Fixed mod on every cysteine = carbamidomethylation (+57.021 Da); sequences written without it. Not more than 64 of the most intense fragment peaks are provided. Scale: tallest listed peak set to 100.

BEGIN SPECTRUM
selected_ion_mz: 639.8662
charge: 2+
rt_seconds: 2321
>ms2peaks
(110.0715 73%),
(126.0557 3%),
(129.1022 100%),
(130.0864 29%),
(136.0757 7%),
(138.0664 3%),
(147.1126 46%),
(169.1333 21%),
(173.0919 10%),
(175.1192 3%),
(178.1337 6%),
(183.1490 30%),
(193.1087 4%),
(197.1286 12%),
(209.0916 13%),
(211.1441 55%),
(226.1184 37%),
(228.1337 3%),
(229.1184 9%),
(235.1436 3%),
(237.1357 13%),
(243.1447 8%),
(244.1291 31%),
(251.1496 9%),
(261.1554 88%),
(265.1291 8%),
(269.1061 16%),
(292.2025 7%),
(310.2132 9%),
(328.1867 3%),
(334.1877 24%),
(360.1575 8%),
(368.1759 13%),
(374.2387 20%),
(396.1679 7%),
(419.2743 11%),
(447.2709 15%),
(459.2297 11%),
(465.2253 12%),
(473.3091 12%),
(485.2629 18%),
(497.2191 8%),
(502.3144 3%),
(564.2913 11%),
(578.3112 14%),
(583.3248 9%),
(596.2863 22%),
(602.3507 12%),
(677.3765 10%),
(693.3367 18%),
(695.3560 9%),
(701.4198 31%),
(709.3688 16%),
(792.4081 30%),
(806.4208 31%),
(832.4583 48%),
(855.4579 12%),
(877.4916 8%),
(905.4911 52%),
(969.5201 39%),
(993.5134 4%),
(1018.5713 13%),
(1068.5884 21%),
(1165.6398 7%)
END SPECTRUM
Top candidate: IPVHMVEVINK (prob. 99%)
Modified residues: none; Molecular formula: C58H99N15O15S; Monoisotopic mass: 1277.7166 Da; Mass error: +1.0 ppm; Explained intensity: 82%; Stretches of unproven order: none
Fragment matches:
| m/z | ion |
|---|---|
| 129.10 | y(1)-H2O |
| 261.16 | y(2) |
| 110.07 | immonium H |
| 211.14 | b(2) |
| 905.49 | b(8) |
| 832.46 | y(7) |
| 147.11 | y(1) |
| 969.52 | y(8) |
| 244.13 | y(2)-NH3 |
| 701.42 | y(6) |
| 806.42 | b(7) |
| 183.15 | a(2) |
| 130.09 | y(1)-NH3 |
| 334.19 | int PVH |
| 1068.59 | y(9) |
| 169.13 | int PV-CO |
| 374.24 | y(3) |
| 693.34 | int PVHMVE |
| 485.26 | y(8)++ |
| 269.11 | int HM |
| 447.27 | b(4) |
| 578.31 | b(5) |
| 1018.57 | b(9) |
| 368.18 | int VHM |
| 237.14 | int VH |
| 465.23 | int PVHM |
| 197.13 | int PV |
| 473.31 | y(4) |
| 602.35 | y(5) |
| 419.27 | a(4) |
| 459.23 | int MVEV |
| 677.38 | b(6) |
| 310.21 | b(3) |
| 229.12 | int VE |
| 583.32 | y(10)++ |
| 243.14 | y(2)-H2O |
| 877.49 | a(8) |
| 360.16 | int MVE |
| 497.22 | int HMVE |
| 292.20 | b(3)-H2O |
| 1165.64 | y(10) |
| 228.13 | int IN |
| 328.19 | int VEV |

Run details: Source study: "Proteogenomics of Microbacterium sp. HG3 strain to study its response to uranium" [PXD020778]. Taxonomy: Microbacterium sp. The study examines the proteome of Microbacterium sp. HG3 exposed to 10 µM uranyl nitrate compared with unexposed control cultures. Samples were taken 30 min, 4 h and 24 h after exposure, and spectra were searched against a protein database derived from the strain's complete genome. The sample: strain: HG3. Enzyme: trypsin. Spectra from Q Exactive HF.